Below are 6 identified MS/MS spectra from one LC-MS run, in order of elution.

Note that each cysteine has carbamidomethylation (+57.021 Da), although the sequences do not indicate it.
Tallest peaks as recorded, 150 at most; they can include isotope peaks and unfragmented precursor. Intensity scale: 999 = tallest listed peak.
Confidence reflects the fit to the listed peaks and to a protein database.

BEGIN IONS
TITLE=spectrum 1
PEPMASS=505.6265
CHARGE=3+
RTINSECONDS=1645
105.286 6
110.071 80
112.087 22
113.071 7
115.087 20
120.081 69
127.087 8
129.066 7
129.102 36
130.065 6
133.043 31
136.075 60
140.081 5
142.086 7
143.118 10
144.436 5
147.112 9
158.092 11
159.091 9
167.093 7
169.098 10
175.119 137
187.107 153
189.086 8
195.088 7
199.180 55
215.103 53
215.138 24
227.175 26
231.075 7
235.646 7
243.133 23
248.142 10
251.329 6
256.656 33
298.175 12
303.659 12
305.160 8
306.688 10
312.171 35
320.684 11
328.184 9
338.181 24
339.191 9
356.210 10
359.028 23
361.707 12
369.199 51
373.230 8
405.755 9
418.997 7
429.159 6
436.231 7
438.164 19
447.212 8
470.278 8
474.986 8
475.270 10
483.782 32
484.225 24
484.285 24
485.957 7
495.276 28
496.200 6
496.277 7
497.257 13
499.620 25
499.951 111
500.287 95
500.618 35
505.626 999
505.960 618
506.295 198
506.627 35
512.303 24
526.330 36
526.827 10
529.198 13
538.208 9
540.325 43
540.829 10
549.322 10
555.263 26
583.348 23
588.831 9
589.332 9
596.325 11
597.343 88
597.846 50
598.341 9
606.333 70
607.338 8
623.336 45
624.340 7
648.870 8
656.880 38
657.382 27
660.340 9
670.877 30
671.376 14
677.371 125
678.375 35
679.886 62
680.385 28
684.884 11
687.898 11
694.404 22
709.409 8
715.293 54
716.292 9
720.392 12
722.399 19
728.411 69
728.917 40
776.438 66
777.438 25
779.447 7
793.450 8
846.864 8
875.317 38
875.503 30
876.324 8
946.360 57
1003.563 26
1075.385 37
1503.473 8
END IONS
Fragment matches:
175.119 → y1+ +R
436.231 → y3+ +NF
549.322 → y4+ +L
606.333 → y5+ +G
677.371 → y6+ +A
339.191 → y6++
776.438 → y7+ +V
875.503 → y8+ +V
1003.563 → y9+ +Q
679.886 → y12++ +AQR
356.210 → b3+ +RAQ
512.303 → b4+ +R
256.656 → b4++
320.684 → b5++ +Q
483.782 → b9++
540.325 → b10++ +L
597.343 → b11++ +N
670.877 → b12++ +F
158.092 → y1-NH3+
305.160 → y2-NH3+
660.340 → y6-NH3+
495.276 → b4-NH3+
248.142 → b4-NH3++
623.336 → b5-NH3+
312.171 → b5-NH3++
722.399 → b6-NH3+
361.707 → b6-NH3++
475.270 → b9-NH3++
588.831 → b11-NH3++
499.620 → parent-H2O+++
499.951 → parent-NH3+++
505.626 → parent+++
129.066 → int(AG)
112.087 → R-NH3 immonium
120.081 → F immonium
484.285 → b9++ 13C
496.277 → b4-NH3+ 13C
500.287 → parent-NH3+++ 13C
500.618 → parent-NH3+++ 13C2
505.960 → parent+++ 13C
506.295 → parent+++ 13C2
506.627 → parent+++ 13C3
540.829 → b10++ 13C
589.332 → b11-NH3++ 13C
597.846 → b11++ 13C
607.338 → y5+ 13C
624.340 → b5-NH3+ 13C
671.376 → b12++ 13C
678.375 → y6+ 13C
680.385 → y12++ 13C
777.438 → y7+ 13C
Call: RAQRQVVAGLNFR
Match probability: 0.99
Formula: C65H111N25O17 | Cleavages seen: 11 of 12 | Protein's organism: Homo sapiens | Precursor neutral mass: 1513.858 Da

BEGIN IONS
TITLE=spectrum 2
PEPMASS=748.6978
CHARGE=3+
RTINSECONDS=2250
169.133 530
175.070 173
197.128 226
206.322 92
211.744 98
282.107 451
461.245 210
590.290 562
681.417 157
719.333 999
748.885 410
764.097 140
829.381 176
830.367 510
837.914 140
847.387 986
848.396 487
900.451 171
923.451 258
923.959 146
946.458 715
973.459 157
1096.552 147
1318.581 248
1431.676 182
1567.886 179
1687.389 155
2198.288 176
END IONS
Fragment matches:
461.245 → y4+
590.290 → y5+ +E
719.333 → y6+ +E
847.387 → y7+ +Q
946.458 → y8+ +V
1318.581 → y11+ +DQE
1431.676 → y12+ +L
923.451 → y16++
829.381 → y7-H2O+
830.367 → y7-NH3+
282.107 → b3-H2O+
175.070 → a2+
169.133 → int(PV-CO)
197.128 → int(PV)
848.396 → y7+ 13C
923.959 → y16++ 13C
Call: DSPVATNKLDQEVQEETQGR
Match probability: 0.90
Formula: C91H150N28O38 | Cleavages seen: 8 of 19 | Protein's organism: Homo sapiens | Precursor neutral mass: 2243.072 Da

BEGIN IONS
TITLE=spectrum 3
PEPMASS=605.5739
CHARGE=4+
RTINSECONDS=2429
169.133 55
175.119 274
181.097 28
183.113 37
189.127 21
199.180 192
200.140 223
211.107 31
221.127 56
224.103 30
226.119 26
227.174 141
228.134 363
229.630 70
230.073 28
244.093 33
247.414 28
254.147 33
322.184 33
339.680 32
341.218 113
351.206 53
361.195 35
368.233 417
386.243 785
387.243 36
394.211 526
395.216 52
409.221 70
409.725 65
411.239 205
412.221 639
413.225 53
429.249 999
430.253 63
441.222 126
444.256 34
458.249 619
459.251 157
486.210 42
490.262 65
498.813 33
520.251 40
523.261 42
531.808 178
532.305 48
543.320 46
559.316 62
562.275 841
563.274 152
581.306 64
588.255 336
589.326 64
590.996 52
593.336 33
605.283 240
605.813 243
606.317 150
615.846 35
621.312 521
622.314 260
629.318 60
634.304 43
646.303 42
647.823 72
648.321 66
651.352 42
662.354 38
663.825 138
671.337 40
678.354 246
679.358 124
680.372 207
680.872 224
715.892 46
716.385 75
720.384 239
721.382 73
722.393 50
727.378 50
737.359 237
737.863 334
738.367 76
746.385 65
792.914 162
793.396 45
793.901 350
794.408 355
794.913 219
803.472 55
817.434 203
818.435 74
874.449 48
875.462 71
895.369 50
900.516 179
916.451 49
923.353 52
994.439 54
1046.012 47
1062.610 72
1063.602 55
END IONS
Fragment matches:
175.119 → y1+ +R
361.195 → y2+ +W
458.249 → y3+ +P
229.630 → y3++
621.312 → y4+ +Y
720.384 → y5+ +V
817.434 → y6+ +P
409.221 → y6++
874.449 → y7+ +G
228.134 → b2+ +IN
341.218 → b3+ +L
1062.610 → b10+
531.808 → b10++
615.846 → b12++ +PA
680.372 → b13++ +E
715.892 → b14++ +A
441.222 → y3-NH3+
211.107 → b2-NH3+
792.914 → b16-NH3++
200.140 → a2+
523.261 → int(PRPGD)
409.725 → y6++ 13C
459.251 → y3+ 13C
532.305 → b10++ 13C
622.314 → y4+ 13C
680.872 → b13++ 13C
721.382 → y5+ 13C
818.435 → y6+ 13C
Call: INLAKPRPGDPAEANGPVYPWR with an M+1 precursor
Match probability: 0.90
Formula: C110H168N32O30 | Cleavages seen: 13 of 21 | Protein's organism: Homo sapiens | Precursor neutral mass: 2418.266 Da (M+1 peak)

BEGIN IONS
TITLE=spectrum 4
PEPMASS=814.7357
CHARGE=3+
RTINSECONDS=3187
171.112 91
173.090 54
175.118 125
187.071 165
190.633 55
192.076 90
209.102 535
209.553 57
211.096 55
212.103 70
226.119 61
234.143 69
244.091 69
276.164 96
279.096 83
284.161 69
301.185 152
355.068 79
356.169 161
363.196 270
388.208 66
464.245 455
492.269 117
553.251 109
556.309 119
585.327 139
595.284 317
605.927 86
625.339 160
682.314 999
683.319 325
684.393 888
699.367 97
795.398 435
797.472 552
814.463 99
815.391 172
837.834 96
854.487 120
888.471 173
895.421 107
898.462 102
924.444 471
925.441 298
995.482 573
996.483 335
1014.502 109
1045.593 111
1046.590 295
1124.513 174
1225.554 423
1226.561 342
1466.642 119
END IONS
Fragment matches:
175.118 → y1+ +R
276.164 → y2+ +T
363.196 → y3+ +S
464.245 → y4+ +T
595.284 → y5+ +M
682.314 → y6+ +S
795.398 → y7+ +I
924.444 → y8+ +E
995.482 → y9+ +A
1124.513 → y10+ +E
1225.554 → y11+ +T
171.112 → int(LG)
173.090 → int(AT)
187.071 → int(GE)
244.091 → int(GEG)
683.319 → y6+ 13C
925.441 → y8+ 13C
996.483 → y9+ 13C
1226.561 → y11+ 13C
Call: (+42.01)-M(+15.99)TVSTLVLGEGATEAEISMTSTR
Match probability: 0.90
Formula: C100H172N26O40S2 | Cleavages seen: 11 of 22 | Protein's organism: Homo sapiens | Precursor neutral mass: 2441.185 Da

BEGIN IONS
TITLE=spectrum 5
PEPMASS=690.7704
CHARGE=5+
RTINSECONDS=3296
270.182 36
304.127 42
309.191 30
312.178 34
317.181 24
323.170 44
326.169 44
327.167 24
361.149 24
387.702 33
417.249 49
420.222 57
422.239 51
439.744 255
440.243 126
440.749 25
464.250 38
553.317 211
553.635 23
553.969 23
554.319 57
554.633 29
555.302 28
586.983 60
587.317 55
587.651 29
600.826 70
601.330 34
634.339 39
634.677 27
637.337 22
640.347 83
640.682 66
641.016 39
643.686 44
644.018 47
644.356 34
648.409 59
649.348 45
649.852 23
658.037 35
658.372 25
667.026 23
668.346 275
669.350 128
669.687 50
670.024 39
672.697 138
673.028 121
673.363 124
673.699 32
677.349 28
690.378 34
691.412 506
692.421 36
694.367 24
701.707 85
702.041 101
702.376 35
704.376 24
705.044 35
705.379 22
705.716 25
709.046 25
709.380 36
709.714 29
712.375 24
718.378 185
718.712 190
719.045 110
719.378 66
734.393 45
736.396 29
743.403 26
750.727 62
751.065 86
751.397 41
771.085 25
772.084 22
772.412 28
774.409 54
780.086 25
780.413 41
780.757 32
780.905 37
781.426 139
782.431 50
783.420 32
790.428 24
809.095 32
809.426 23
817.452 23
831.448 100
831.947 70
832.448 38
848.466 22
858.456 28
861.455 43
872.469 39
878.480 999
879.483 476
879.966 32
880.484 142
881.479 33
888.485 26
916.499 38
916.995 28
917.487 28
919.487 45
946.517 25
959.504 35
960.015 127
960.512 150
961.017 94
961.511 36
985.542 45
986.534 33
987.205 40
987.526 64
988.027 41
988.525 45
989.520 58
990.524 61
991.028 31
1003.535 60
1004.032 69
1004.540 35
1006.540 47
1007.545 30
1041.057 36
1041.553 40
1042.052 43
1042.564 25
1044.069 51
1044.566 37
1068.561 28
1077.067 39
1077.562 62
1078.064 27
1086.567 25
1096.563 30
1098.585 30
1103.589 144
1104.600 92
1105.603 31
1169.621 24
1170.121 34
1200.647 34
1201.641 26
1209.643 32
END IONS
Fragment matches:
312.178 → y2+ +HR
553.317 → y4+ +LQ
668.346 → y5+ +D
781.426 → y6+ +L
878.480 → y7+ +P
439.744 → y7++
1006.540 → y8+ +Q
1103.589 → y9+ +P
1200.647 → y10+ +P
600.826 → y10++
649.348 → y11++ +P
987.526 → y18++
1044.069 → y19++ +L
1077.067 → b21++
718.378 → b21+++
750.727 → b22+++ +P
326.169 → y5-NH3++
861.455 → y7-NH3+
989.520 → y8-NH3+
1086.567 → y9-NH3+
640.347 → y11-H2O++
704.376 → y13-H2O++
831.448 → y15-NH3++
304.127 → b3-H2O+
361.149 → b4-H2O+
1068.561 → b21-NH3++
323.170 → int(PPQ)
420.222 → int(PPPQ)
440.243 → y7++ 13C
554.319 → y4+ 13C
601.330 → y10++ 13C
649.852 → y11++ 13C
669.350 → y5+ 13C
718.712 → b21+++ 13C
719.045 → b21+++ 13C2
719.378 → b21+++ 13C3
751.065 → b22+++ 13C
751.397 → b22+++ 13C2
782.431 → y6+ 13C
831.947 → y15-NH3++ 13C
832.448 → y15-NH3++ 13C2
879.483 → y7+ 13C
880.484 → y7+ 13C2
988.027 → y18++ 13C
988.525 → y18++ 13C2
990.524 → y8-NH3+ 13C
1007.545 → y8+ 13C
1044.566 → y19++ 13C
1077.562 → b21++ 13C
1078.064 → b21++ 13C2
1104.600 → y9+ 13C
1105.603 → y9+ 13C2
1201.641 → y10+ 13C
Call: FSSGITGCVKNLVLHSARPGAPPPQPLDLQHR
Match probability: 0.90
Formula: C152H245N47O43S | Cleavages seen: 11 of 31 | Protein's organism: Homo sapiens | Precursor neutral mass: 3448.816 Da

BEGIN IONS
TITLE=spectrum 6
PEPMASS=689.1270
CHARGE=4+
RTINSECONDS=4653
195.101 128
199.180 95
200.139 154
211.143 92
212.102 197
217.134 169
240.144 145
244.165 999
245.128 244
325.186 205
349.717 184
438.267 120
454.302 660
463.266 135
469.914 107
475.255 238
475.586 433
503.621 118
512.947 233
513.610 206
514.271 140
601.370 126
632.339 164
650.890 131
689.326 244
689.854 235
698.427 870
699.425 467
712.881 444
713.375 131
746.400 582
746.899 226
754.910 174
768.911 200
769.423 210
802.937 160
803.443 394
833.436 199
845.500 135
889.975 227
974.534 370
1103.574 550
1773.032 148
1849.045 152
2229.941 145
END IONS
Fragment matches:
244.165 → y2+ +PK
454.302 → y4+ +PL
601.370 → y5+ +F
698.427 → y6+ +P
349.717 → y6++
845.500 → y7+ +F
974.534 → y8+ +E
1103.574 → y9+ +E
211.143 → b2+ +LP
325.186 → b3+ +N
438.267 → b4+ +L
768.911 → b13++
512.947 → b13+++
889.975 → b15++ +LE
212.102 → int(PN)
217.134 → int(FP-CO)
245.128 → int(FP)
699.425 → y6+ 13C
Call: LPNLLQLHLEHNNLEEFPFPLPK with an M+1 precursor
Match probability: 0.90
Formula: C130H198N32O34 | Cleavages seen: 11 of 22 | Protein's organism: Homo sapiens | Precursor neutral mass: 2752.479 Da (M+1 peak)

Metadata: Sample origin: Homo sapiens. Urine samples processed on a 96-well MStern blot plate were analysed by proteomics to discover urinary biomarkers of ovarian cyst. Sample conditions: material: urine; method: MStern blot, Q Exactive, 75 min gradient, DDA. Peptides were generated by digestion with trypsin. The spectra were recorded with HCD fragmentation.